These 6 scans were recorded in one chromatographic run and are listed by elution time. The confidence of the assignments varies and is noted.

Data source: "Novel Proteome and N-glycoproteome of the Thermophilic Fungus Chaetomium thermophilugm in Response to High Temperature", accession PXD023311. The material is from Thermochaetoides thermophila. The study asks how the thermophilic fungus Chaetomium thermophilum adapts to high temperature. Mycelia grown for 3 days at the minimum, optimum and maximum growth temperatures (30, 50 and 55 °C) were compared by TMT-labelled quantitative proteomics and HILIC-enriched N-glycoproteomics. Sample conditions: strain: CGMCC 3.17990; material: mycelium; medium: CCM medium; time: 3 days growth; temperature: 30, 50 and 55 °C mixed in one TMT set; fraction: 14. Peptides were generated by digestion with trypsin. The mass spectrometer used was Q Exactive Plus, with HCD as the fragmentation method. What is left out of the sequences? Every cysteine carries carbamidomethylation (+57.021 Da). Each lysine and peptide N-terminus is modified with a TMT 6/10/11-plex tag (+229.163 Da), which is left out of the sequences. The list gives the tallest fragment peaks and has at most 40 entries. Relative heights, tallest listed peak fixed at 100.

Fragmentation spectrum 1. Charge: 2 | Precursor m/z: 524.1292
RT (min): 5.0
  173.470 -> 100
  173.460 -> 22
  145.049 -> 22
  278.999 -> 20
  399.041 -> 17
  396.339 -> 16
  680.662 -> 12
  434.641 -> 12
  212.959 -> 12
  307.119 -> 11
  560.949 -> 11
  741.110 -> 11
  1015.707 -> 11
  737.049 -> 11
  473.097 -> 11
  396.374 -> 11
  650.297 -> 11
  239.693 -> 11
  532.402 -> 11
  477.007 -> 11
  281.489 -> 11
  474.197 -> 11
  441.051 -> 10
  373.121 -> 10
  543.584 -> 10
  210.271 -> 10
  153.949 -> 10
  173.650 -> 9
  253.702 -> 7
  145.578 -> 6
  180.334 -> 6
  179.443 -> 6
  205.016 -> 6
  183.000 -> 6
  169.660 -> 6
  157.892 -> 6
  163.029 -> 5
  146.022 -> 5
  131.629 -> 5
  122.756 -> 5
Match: not identified

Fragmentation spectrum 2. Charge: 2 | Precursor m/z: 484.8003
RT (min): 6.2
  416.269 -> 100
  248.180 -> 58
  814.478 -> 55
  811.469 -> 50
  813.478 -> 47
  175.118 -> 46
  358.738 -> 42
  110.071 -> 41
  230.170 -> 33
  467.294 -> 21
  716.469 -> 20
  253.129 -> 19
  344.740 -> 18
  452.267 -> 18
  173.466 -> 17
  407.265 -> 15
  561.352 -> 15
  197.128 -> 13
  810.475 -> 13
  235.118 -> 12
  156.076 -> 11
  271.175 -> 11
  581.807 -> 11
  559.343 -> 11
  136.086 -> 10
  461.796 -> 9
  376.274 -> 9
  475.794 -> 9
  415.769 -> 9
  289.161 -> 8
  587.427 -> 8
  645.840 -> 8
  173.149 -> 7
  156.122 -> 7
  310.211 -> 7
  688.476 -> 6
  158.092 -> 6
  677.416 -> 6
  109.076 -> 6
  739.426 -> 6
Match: no peptide assigned

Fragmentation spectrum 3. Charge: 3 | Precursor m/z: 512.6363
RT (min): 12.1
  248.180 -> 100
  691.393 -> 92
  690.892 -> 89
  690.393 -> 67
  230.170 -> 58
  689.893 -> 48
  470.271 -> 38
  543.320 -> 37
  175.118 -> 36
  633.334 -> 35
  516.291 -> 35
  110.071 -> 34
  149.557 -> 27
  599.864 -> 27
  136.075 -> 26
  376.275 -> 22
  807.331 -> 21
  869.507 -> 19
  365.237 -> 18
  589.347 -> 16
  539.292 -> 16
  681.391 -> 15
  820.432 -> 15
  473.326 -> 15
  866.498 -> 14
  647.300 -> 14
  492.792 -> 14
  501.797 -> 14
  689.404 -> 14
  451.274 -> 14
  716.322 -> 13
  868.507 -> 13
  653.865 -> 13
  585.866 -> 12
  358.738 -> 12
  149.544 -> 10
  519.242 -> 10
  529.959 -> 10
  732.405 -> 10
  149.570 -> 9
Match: EKPTGNLYR (fair)
Peaks accounted for: 136.075 = immonium Y, 175.118 = y1+, 230.170 = intact tag, 358.738 = b2++, 543.320 = b6++, 589.347 = y8++, 599.864 = b7++, 681.391 = b8++, 820.432 = y7+

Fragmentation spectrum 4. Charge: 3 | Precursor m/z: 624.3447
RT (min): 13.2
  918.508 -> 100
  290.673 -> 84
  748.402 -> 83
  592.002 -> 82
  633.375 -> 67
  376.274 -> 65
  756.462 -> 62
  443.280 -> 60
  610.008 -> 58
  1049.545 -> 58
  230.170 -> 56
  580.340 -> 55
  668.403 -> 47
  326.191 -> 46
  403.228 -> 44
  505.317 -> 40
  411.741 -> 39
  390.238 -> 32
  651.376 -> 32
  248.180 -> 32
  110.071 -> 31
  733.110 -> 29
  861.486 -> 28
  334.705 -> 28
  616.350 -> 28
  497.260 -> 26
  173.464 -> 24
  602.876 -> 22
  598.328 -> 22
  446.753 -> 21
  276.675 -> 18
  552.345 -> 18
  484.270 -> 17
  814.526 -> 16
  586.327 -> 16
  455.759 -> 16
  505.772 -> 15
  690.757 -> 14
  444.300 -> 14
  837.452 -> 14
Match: no reliable match

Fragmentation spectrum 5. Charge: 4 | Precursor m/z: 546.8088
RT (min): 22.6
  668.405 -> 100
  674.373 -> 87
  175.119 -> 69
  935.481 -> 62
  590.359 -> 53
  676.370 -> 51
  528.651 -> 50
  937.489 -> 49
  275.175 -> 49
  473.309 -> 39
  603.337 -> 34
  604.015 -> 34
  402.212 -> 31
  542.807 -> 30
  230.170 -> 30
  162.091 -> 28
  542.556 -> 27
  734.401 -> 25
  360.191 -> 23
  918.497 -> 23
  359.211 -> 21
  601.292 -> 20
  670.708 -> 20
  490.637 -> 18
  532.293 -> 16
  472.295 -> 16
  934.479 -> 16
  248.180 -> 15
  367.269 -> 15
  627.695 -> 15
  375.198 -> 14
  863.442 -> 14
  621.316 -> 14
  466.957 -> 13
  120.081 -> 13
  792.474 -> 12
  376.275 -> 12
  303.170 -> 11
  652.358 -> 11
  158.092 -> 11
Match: unknown

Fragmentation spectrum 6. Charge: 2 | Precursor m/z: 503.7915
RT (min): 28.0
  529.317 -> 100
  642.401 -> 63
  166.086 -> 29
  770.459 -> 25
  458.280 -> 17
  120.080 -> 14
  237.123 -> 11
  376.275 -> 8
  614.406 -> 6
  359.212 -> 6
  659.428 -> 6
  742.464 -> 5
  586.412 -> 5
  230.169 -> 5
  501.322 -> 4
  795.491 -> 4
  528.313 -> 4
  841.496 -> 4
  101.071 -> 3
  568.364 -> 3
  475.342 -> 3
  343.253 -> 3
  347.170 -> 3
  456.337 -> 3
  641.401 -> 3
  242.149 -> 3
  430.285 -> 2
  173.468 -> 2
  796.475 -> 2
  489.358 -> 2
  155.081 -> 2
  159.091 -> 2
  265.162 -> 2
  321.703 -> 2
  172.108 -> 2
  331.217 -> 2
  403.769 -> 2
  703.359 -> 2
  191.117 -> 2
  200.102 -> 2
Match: EVAIQAF (good)
Molecular formula: C44[13C]4H76N9[15N]O13
Matched intensity: 84%
Peaks accounted for: 101.071 = immonium Q, 120.080 = immonium F, 166.086 = y1+, 172.108 = internal QA-CO, 200.102 = internal QA, 230.169 = intact tag, 237.123 = y2+, 242.149 = internal IQ, 331.217 = a1+, 347.170 = y3-H2O+, 359.212 = b1+, 430.285 = a2+, 458.280 = b2+, 501.322 = a3+, 529.317 = b3+, 614.406 = a4+, 642.401 = b4+, 742.464 = a5+, 770.459 = b5+, 841.496 = b6+